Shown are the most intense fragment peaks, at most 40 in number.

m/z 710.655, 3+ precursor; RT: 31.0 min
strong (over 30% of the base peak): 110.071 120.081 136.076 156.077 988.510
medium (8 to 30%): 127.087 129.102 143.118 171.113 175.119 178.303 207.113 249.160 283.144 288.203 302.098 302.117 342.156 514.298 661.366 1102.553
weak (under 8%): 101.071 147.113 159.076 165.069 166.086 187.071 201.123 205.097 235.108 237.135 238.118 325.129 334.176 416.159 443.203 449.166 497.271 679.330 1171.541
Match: VAYFGEDIGM(+15.99)NTHHVTWH
Confidence: very likely, 85%
Alternative assignments: anything else (long shot, 15%)
PTMs: oxidation on M10
Intensity explained: 62%
Bonds covered: 6 of 17
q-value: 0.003
Observed mass: 2128.943 Da
Annotated peaks: 110.07 is immonium H, 120.08 is immonium F, 136.08 is immonium Y, 143.12 is a2, 156.08 is y1, 159.08 is internal GE-CO, 171.11 is b2, 187.07 is internal GE, 201.12 is internal VT, 205.10 is internal FG, 207.11 is internal AY-CO, 235.11 is internal AY, 237.14 is internal HV, 302.10 is internal GED, 334.18 is b3, 342.16 is y2, 443.20 is y3, 449.17 is internal FGED, 679.33 is y5, 1171.54 is y10-CH4SO

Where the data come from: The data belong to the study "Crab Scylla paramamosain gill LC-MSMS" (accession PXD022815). The sample under study is from Scylla paramamosain. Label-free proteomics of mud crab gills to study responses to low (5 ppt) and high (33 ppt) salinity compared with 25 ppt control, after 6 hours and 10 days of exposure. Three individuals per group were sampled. The protease used was trypsin. MS/MS on Orbitrap Fusion Lumos, fragmentation by HCD.